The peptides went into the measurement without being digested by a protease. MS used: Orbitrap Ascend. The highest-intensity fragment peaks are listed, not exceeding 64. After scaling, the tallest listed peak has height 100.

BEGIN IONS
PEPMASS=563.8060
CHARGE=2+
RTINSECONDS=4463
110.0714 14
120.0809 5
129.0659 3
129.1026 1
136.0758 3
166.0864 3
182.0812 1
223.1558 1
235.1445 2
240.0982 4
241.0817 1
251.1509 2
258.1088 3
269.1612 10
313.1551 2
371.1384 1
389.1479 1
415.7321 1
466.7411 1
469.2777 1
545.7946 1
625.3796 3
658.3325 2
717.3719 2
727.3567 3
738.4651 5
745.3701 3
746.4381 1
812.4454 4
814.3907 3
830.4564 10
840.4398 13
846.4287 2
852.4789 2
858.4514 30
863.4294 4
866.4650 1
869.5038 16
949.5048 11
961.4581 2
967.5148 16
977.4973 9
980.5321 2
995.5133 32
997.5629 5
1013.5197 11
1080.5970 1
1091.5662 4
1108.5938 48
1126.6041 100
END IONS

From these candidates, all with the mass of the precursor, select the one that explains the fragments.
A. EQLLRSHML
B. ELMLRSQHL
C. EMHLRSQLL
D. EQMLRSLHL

D
b and y ions matched to peaks: 4 for A, 4 for B, 2 for C and 13 for D.

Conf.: 99%
Interpreted peaks: 110.0714 (H immonium), 235.1445 (y4++), 240.0982 (b2-H2O), 241.0817 (b2-NH3), 251.1509 (y2-H2O), 258.1088 (b2), 269.1612 (y2), 371.1384 (b3-H2O), 389.1479 (b3), 469.2777 (y4), 625.3796 (y5), 658.3325 (b5), 717.3719 (a6), 727.3567 (b6-H2O), 738.4651 (y6), 745.3701 (b6), 830.4564 (a7), 840.4398 (b7-H2O), 852.4789 (y7-NH3), 858.4514 (b7), 869.5038 (y7), 967.5148 (a8), 977.4973 (b8-H2O), 980.5321 (y8-NH3), 995.5133 (b8), 997.5629 (y8), 1126.6041 (parent)